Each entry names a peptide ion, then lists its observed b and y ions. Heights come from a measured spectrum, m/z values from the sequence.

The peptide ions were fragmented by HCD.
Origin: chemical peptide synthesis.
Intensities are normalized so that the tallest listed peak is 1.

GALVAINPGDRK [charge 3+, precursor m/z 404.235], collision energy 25
129.066:0.130[b2+] 147.113:0.010[y1+] 242.150:0.290[b3+]
286.661:0.120[y5++] 303.214:0.070[y2+] 341.218:0.030[b4+]
343.683:0.300[y6++] 400.225:0.200[y7++] 412.255:0.030[b5+]
418.241:0.020[y3+] 435.743:1.000[y8++] 475.262:0.050[y4+]
485.277:0.850[y9++] 541.819:0.260[y10++] 572.315:0.720[y5+]
686.358:0.410[y6+] 799.442:0.100[y7+] 870.479:0.130[y8+]

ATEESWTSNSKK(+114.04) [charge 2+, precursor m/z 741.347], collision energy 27
173.092:0.140[b2+] 261.156:0.370[y1+] 302.135:0.100[b3+]
389.251:0.310[y2+] 431.177:0.200[b4+] 476.283:0.170[y3+]
590.326:0.170[y4+] 590.783:0.050[y9++] 655.305:0.160[y10++]
677.358:0.640[y5+] 704.289:0.070[b6+] 705.828:0.130[y11++]
778.405:1.000[y6+] 805.336:0.050[b7+] 964.485:0.650[y7+]
1051.517:0.730[y8+] 1093.443:0.050[b10+] 1180.559:0.280[y9+]
1309.602:0.120[y10+]

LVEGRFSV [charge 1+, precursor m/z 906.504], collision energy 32
205.118:0.040[y2+] 213.160:0.170[b2+] 342.202:0.070[b3+]
352.187:0.040[y3+] 399.224:0.040[b4+] 508.288:0.050[y4+]
555.325:0.610[b5+] 565.309:1.000[y5+] 694.352:0.120[y6+]
702.393:0.110[b6+] 789.425:0.170[b7+] 793.420:0.040[y7+]